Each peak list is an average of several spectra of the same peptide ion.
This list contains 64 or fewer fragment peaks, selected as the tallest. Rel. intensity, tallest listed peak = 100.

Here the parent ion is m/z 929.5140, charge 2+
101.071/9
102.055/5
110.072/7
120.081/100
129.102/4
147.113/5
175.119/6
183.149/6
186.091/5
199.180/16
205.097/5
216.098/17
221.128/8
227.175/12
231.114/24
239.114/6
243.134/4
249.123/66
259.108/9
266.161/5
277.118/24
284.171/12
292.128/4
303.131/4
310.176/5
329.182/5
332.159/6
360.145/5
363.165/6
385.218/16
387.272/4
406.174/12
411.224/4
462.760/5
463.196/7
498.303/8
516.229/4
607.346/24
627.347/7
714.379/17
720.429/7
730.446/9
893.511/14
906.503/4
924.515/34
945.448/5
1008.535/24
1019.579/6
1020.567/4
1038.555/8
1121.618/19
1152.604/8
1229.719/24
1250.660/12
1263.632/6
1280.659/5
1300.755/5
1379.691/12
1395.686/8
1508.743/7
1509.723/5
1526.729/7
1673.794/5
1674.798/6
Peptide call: LLESDAPLAEVLPSIYK - 0.90
Intensity explained: 16% | Backbone bonds with an ion: 8 of 16 | Order taken from the database: E3-D5, P7-L8, A9-V11, P13-I15
Marked peaks: 147.113 [y1]; 310.176 [y2]; 607.346 [y5]; 720.429 [y6]; 1019.579 [y9]; 1229.719 [y11]; 1300.755 [y12]; 227.175 [b2]; 129.102 [y1-H2O]; 199.180 [a2]; 102.055 [Imm-E]; 1020.567 [y9 13C]

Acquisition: The sample derives from Escherichia coli. Fragmentation type: HCD.